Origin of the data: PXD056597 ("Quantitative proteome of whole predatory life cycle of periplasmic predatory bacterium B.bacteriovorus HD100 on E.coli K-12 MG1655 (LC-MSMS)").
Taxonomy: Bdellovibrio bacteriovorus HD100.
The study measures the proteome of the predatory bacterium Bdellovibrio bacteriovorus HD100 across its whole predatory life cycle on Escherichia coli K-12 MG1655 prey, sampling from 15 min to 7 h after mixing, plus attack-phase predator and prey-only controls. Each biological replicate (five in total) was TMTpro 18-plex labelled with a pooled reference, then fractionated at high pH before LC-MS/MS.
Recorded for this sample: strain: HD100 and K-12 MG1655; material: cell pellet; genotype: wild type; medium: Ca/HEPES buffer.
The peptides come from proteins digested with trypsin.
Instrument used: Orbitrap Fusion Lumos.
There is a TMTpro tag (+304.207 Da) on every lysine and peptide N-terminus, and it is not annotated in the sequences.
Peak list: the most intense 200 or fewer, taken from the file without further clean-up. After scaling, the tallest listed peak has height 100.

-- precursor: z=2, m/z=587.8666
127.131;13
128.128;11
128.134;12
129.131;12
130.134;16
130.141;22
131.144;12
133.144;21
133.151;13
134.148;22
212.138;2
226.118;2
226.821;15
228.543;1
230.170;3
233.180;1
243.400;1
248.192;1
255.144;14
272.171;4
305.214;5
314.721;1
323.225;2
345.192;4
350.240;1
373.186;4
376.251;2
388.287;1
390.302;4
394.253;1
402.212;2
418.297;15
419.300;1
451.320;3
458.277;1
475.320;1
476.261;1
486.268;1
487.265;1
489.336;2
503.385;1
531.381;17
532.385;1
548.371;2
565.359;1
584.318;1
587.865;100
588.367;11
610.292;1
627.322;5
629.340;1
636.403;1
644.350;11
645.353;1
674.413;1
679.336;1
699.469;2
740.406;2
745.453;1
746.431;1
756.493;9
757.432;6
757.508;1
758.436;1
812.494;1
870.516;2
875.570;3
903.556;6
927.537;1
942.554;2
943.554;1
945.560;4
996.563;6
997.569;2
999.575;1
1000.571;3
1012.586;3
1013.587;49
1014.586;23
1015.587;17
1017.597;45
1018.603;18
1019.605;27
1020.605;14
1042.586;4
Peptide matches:
1) LLPAGFPR, probability 99%
PTMs: only the fixed ones
Molecular formula: C50[13C]7H92N12[15N]2O12
Error: -0.7 ppm
Share of listed intensity explained: 58%
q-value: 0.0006
Source protein: DOPA-dioxygenase-related protein (dopA, Q6MPW8)
Residues: 11-18
Organism: Bdellovibrio bacteriovorus
Precursor neutral mass: 1173.719 Da
Residues whose order the peaks leave open: P3-A4, P7-R8
Interpreted peaks:
m/z 587.87: precursor^2+
m/z 130.14: tag reporter
m/z 134.15: tag reporter
m/z 133.14: tag reporter
m/z 531.38: b2
m/z 130.13: tag reporter
m/z 418.30: b1
m/z 255.14: y2-17
m/z 127.13: tag reporter
m/z 133.15: tag reporter
m/z 131.14: tag reporter
m/z 129.13: tag reporter
m/z 128.13: tag reporter
m/z 588.37: precursor^2+ 13C
m/z 644.35: y6
m/z 128.13: tag reporter
m/z 756.49: b5
m/z 757.43: y7
m/z 903.56: b6
m/z 627.32: y6-17
m/z 305.21: tag ion
m/z 272.17: y2
m/z 390.30: a1
m/z 373.19: PAGF internal
m/z 875.57: a6
m/z 699.47: b4
m/z 402.21: y3-17
m/z 226.12: PAG internal
m/z 740.41: y7-17
m/z 476.26: y4
m/z 503.39: a2
m/z 645.35: y6 13C
m/z 419.30: b1 13C
m/z 758.44: y7 13C
m/z 532.39: b2 13C